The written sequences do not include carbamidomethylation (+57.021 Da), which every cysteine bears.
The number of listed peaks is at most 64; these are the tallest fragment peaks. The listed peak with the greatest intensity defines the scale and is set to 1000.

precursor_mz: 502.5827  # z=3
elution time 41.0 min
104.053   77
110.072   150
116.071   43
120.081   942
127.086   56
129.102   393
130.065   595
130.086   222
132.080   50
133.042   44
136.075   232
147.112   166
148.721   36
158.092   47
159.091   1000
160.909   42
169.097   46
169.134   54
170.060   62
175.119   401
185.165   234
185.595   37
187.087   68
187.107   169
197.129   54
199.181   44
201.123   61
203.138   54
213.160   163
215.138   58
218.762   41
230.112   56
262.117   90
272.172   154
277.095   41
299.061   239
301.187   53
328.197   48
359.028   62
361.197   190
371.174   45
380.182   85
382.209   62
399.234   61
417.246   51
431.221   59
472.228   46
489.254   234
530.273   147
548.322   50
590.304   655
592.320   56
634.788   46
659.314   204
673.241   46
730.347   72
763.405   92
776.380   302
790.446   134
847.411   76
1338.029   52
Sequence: KQAAMEAWTQWR (0.99)
PTMs: none; Formula: C67H100N20O18S; Mass error: +1.2 ppm; Intensity explained: 51%; Backbone bonds with an ion: 9 of 11; Protein: Uncharacterized protein (TGGT1_275650, A0A125YZ25); Location: 198-209; Organism: Toxoplasma gondii
Annotated peaks:
104.053   77 <immonium M>
110.072   150 <?>
116.071   43 <?>
120.081   942 <b2-H2O++>
127.086   56 <?>
129.102   393 <?>
130.065   595 <?>
130.086   222 <?>
132.080   50 <?>
133.042   44 <?>
136.075   232 <?>
147.112   166 <?>
148.721   36 <?>
158.092   47 <y1-NH3+>
159.091   1000 <immonium W>
160.909   42 <?>
169.097   46 <?>
169.134   54 <?>
170.060   62 <?>
175.119   401 <y1+>
185.165   234 <?>
185.595   37 <?>
187.087   68 <?>
187.107   169 <?>
197.129   54 <?>
199.181   44 <?>
201.123   61 <?>
203.138   54 <?>
213.160   163 <?>
215.138   58 <?>
218.762   41 <?>
230.112   56 <int. TQ>
262.117   90 <?>
272.172   154 <?>
277.095   41 <?>
299.061   239 <?>
301.187   53 <?>
328.197   48 <b3+>
359.028   62 <?>
361.197   190 <y2+>
371.174   45 <?>
380.182   85 <y5-NH3++>
382.209   62 <b4-NH3+>
399.234   61 <b4+>
417.246   51 <?>
431.221   59 <?>
472.228   46 <y3-NH3+>
489.254   234 <y3+>
530.273   147 <b5+>
548.322   50 <?>
590.304   655 <y4+>
592.320   56 <?>
634.788   46 <?>
659.314   204 <b6+>
673.241   46 <?>
730.347   72 <b7+>
763.405   92 <?>
776.380   302 <y5+>
790.446   134 <?>
847.411   76 <y6+>
1338.029   52 <?>

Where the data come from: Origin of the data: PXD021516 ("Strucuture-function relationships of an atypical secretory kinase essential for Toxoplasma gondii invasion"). The sample is from Toxoplasma gondii GT1. Toxoplasma gondii tachyzoites with the rhoptry kinase RON13 knocked down were compared with parental parasites. RON4 was immunoprecipitated and analysed by mass spectrometry to study the RON complex. The study aims to show how RON13 affects phosphorylation and invasion. Proteins were cut into peptides with trypsin. The data come from Q Exactive Plus.